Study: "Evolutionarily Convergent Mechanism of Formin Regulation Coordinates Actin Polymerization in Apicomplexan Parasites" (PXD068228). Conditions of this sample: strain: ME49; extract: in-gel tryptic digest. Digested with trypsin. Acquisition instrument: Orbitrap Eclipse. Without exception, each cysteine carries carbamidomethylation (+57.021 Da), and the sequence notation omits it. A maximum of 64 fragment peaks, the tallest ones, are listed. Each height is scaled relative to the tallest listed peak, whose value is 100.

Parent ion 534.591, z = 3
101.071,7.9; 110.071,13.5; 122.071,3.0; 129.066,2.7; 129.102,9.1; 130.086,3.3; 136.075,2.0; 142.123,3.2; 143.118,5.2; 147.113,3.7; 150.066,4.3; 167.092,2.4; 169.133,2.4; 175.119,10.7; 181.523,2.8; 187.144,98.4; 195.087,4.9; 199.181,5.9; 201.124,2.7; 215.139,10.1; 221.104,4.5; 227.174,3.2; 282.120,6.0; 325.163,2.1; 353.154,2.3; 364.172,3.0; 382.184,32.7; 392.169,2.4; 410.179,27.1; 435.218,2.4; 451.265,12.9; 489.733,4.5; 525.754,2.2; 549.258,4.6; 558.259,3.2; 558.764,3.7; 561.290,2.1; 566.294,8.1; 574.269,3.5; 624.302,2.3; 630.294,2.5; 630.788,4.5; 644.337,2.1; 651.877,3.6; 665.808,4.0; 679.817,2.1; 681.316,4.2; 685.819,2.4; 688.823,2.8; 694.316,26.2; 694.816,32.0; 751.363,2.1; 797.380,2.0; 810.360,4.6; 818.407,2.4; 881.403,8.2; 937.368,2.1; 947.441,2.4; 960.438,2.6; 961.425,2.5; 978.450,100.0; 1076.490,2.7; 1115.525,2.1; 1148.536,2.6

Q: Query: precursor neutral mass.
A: 1600.751 Da, found by subtracting 1.00728 from the m/z and multiplying the difference by 3.

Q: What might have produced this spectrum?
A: TLGASGHPAEDDYIR
Conf.: 0.99
Other candidates: n/a

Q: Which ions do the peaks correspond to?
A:
175.119 y1
451.265 y3
566.294 y4
681.316 y5
810.360 y6
881.403 y7
978.450 y8
489.733 y8²⁺
1115.525 y9
558.259 y9²⁺
630.294 y11²⁺
665.808 y12²⁺
694.316 y13²⁺
215.139 b2
624.302 b7
549.258 y4-NH3
960.438 y8-H2O
961.425 y8-NH3
187.144 a2
101.071 GA-CO internal
129.066 GA internal
167.092 GH-CO internal
195.087 GH internal
282.120 SGH internal
353.154 ASGH internal
110.071 H immonium
136.075 Y immonium
558.764 y9²⁺ 13C
694.816 y13²⁺ 13C

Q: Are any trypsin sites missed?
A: No missed sites.

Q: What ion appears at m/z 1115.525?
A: Peak m/z 1115.525 -> y9: the last 9 residues (HPAEDDYIR), charge 1+.